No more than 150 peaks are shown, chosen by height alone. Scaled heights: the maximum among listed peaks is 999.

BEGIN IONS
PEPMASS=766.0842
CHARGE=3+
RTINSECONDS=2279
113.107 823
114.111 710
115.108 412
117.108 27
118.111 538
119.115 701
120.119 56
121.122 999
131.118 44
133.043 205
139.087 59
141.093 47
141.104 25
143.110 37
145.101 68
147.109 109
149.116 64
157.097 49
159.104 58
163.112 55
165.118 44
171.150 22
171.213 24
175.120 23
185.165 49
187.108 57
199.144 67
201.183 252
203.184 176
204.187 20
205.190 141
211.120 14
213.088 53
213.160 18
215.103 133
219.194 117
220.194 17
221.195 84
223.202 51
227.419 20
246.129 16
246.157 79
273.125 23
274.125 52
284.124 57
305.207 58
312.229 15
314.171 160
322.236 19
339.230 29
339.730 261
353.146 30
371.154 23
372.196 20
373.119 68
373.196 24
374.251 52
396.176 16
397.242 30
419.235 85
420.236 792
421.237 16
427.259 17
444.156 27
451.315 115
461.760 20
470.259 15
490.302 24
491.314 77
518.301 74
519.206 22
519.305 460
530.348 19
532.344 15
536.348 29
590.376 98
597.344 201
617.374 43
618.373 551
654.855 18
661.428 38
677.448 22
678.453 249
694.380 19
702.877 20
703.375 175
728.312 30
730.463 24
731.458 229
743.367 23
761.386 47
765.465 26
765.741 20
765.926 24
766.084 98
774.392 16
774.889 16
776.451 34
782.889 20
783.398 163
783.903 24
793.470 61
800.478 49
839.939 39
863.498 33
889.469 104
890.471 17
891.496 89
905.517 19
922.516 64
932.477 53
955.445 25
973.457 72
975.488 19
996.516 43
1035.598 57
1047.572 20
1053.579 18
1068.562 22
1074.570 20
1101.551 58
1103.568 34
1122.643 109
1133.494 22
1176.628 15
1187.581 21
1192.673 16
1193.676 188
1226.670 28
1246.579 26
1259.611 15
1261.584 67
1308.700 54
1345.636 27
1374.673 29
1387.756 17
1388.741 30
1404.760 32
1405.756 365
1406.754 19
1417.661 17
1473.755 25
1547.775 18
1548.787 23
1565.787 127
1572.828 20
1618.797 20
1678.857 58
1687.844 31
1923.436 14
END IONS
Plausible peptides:
1) [+304.2054]-DVVIC[+57.0215]PDASLEDARK[+304.2054] [99%]
Modifications: an iTRAQ 8-plex tag on the N-terminus, carbamidomethylation on C5 and an iTRAQ 8-plex tag on K15
Molecular formula: C84[13C]14H166N26[15N]2O32S
Calculated monoisotopic mass: 2295.2354 Da
Precursor mass error: -2.0 ppm
Stretches of unproven order: A13-R14
Peak identities: reporter ion at 121.122; reporter ion at 113.107; b1 at 420.236; reporter ion at 114.111; reporter ion at 119.115; b3 at 618.373; reporter ion at 118.111; b2 at 519.305; reporter ion at 115.108; y10 at 1405.756; y3++ at 339.730; y3 at 678.453; b4 at 731.458; imm. C(cam) at 133.043; y8++ at 597.344; y8 at 1193.676; y10++ at 703.375; y11++ at 783.398; y11 at 1565.787; y1 at 451.315; y7 at 1122.643; y13++ at 889.469; p+++ at 766.084; a3 at 590.376; b5 at 891.496; a2 at 491.314; y6++ at 518.301; internal C[+57.0215]PD at 373.119; internal VV at 199.144; y5 at 922.516; y4 at 793.470; y12 at 1678.857; internal PDA at 284.124; y6 at 1035.598; reporter ion at 120.119; y9 at 1308.700; internal PD at 213.088; internal VI-CO at 185.165; y12++ at 839.939; y3-NH3 at 661.428; b7 at 1103.568; y4-NH3 at 776.451; y10-NH3 at 1388.741; y4++ at 397.242; internal C[+57.0215]PDA at 444.156; reporter ion at 117.108; y11++ isotope at 783.903; internal PDAS at 371.154; y11-NH3 at 1548.787; internal VV-CO at 171.150; b12 at 1618.797; y5++ at 461.760; y10-H2O++ at 694.380; y10 isotope at 1406.754; y9++ at 654.855; y11-H2O at 1547.775; internal VI at 213.160; y10-H2O at 1387.756; y11-H2O++ isotope at 774.889; y11-H2O++ at 774.392; b1 isotope at 421.237; internal VVI at 312.229; y8-NH3 at 1176.628

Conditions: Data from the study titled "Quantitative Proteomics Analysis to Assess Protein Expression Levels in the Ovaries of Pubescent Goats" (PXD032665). The sample was sourced from Capra hircus. Recorded for this sample: strain: Anhui white goat; material: ovary; itraq mix: prepubertal and pubertal ovaries. The protein sample was treated with trypsin for digestion. The data come from Q Exactive HF.